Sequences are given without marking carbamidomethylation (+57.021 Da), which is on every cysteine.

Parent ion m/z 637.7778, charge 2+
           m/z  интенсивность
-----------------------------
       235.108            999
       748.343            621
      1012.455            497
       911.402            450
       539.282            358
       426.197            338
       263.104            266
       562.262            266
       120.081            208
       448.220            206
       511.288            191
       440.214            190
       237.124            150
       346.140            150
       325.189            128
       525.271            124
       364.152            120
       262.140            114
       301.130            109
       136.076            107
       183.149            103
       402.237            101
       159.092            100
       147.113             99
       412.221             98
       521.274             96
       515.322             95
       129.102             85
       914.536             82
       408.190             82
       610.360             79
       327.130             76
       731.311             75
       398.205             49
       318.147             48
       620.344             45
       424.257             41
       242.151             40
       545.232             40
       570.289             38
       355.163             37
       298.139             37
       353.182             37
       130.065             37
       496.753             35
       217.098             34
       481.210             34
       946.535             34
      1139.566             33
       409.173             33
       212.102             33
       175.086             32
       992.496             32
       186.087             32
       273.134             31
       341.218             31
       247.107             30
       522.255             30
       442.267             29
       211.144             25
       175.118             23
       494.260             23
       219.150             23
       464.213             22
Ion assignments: 147.11 (y1+), 262.14 (y2+), 448.22 (y3+), 562.26 (y4+), 748.34 (y5+), 911.40 (y6+), 1012.46 (y7+), 263.10 (b2+), 364.15 (b3+), 129.10 (y1-H2O+), 545.23 (y4-NH3+), 731.31 (y5-NH3+), 346.14 (b3-H2O+), 235.11 (a2+), 273.13 (WN-CO internal), 301.13 (WN internal), 120.08 (imm F), 136.08 (imm Y), 159.09 (imm W)
Hits: {"DFTYWNWDK": "very strong, 99%"}
PTMs: none
Theoretical neutral mass: 1273.5404 Da
Precursor mass error: +0.5 ppm
Explained intensity: 58%
Bond coverage: 7 of 8
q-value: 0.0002
Protein: Ribonuclease H2 subunit C (LOC113508881, A0A7E5X5H5)
Location: 100-108
Precursor neutral mass: 1273.541 Da
Residues the ladder does not order: D1-F2

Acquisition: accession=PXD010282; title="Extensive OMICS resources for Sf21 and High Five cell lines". Organisms in this study: Spodoptera frugiperda and Trichoplusia ni. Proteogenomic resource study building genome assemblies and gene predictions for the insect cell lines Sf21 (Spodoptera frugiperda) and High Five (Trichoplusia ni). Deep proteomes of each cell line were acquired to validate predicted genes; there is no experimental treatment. Peptides were produced with trypsin as the protease. Fragments with a clear isotope pattern were recalculated as singly charged ions.